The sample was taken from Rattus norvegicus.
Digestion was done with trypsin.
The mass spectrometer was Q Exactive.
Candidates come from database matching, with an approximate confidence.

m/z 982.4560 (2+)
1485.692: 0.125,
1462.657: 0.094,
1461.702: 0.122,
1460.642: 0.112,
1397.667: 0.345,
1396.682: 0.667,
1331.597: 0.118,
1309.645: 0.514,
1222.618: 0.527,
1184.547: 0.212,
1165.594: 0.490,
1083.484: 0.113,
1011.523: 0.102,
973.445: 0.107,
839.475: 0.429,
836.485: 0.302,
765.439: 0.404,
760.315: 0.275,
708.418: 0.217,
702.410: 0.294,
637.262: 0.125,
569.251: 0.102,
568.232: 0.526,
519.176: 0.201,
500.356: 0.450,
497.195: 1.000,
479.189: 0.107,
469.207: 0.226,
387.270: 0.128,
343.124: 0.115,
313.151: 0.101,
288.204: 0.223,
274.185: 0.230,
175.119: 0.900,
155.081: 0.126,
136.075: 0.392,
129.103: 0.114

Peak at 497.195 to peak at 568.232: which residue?
The spacing comes out at 71.037. That corresponds to alanine (A), residue mass 71.037.

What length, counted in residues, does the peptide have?
The peptide has 21 residues.

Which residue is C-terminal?
R, that is, arginine.

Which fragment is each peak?
175.119 [y1 +R] | 274.185 [y2 +V] | 387.270 [y3 +I] | 500.356 [y4 +L] | 702.410 [y6 +SD] | 839.475 [y7 +H] | 1011.523 [y9 +GD] | 1165.594 [y11 +PG] | 1222.618 [y12 +G] | 1309.645 [y13 +S] | 1396.682 [y14 +S] | 343.124 [b4] | 497.195 [b6 +PG] | 568.232 [b7 +A] | 479.189 [b6-H2O] | 637.262 [b8-H2O] | 973.445 [precursor-H2O++] | 155.081 [int(GP)] | 313.151 [int(PGAS)]

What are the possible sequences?
[-17.0265]-QSSGPGASSGPGGDHSDLIVR 99%

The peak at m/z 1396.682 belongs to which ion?
m/z 1396.682 represents y14, namely the last 14 residues (SSGPGGDHSDLIVR), charge 1+.